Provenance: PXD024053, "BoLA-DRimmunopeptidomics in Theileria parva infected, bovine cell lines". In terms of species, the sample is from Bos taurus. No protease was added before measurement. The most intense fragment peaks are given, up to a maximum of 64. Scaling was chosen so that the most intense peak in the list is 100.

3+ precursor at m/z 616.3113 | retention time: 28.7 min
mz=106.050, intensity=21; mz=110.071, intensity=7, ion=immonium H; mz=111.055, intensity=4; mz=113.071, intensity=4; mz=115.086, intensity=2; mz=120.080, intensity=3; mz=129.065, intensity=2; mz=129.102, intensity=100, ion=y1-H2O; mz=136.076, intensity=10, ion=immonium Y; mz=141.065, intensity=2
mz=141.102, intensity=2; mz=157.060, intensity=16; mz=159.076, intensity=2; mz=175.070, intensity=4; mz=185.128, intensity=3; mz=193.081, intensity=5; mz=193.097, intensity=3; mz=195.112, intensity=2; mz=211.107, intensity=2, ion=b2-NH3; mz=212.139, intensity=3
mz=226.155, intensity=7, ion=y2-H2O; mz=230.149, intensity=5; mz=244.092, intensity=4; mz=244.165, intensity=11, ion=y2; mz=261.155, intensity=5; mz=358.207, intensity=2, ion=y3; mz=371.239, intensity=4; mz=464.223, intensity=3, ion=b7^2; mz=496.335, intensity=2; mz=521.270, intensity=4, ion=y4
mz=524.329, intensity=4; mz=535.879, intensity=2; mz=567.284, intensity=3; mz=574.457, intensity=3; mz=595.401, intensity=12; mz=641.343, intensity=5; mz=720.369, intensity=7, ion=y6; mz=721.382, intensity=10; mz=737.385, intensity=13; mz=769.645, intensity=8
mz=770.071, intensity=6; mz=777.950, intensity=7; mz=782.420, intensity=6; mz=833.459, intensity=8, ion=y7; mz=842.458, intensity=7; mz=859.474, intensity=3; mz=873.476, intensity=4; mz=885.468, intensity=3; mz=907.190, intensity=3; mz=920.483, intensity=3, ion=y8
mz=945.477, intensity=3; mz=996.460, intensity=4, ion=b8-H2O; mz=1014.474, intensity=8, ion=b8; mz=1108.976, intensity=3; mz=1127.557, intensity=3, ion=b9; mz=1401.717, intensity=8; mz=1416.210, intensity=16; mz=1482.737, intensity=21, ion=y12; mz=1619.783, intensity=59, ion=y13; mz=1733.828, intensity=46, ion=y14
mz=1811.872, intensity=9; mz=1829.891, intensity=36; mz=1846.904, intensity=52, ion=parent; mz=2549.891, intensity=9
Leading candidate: INHYRNESLAQYNPK - 0.99
Modified residues: none
Elemental formula: C81H123N25O25
Precursor error: -0.1 ppm
Matched intensity: 56%
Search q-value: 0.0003
Protein: Phosphatidylinositol 3-kinase regulatory subunit alpha (PIK3R1, P23727)
Protein positions: 405-419
Observed mass: 1845.912 Da
Residues the ladder does not order: Y4-E7, A10-Q11, P14-K15